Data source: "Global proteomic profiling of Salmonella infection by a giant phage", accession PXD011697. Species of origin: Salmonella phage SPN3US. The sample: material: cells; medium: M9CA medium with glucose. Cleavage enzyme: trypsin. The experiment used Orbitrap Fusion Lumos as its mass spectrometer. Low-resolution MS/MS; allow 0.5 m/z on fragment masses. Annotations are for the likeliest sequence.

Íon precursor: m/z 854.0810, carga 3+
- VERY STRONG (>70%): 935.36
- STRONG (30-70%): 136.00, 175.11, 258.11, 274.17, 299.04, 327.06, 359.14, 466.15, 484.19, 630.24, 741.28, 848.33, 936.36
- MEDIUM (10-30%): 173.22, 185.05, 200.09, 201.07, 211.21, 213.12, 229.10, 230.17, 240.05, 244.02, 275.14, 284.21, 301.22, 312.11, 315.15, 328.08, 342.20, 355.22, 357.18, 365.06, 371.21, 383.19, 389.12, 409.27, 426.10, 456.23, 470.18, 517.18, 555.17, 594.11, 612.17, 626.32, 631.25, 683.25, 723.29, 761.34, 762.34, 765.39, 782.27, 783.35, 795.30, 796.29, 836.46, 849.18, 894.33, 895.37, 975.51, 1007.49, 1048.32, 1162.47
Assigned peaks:
y(1) +R 175.11
y(2) +V 274.17
y(3) +D 389.12
y(4) +Q 517.18
y(5) +L 630.24
y(6) +M 761.34
y(7) +S 848.33
y(8) +S 935.36
y(9) +I 1048.32
y(10) +N 1162.47
b(2) +YY 327.06
b(3) +V 426.10
b(4) +E 555.17
b(5) +Q 683.25
b(6) +V 782.27
b(7) +I 895.37
y(13)-H2O(2+) 723.29
b(11)-H2O(2+) 626.32
a(2) 299.04
imm Y 136.00
y(5) iso1 631.25
b(6) iso1 783.35
y(7) iso1 849.18
y(8) iso1 936.36
Top candidate: YYVEQVIDSTAENISSMLQDVR (confidence 99%)
Modifications: none
Calculated mass: 2559.2163 Da
Cleavages seen: 16 of 21
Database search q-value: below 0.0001
Observed mass: 2559.221 Da
Order not fixed by the main ion series: D8-E12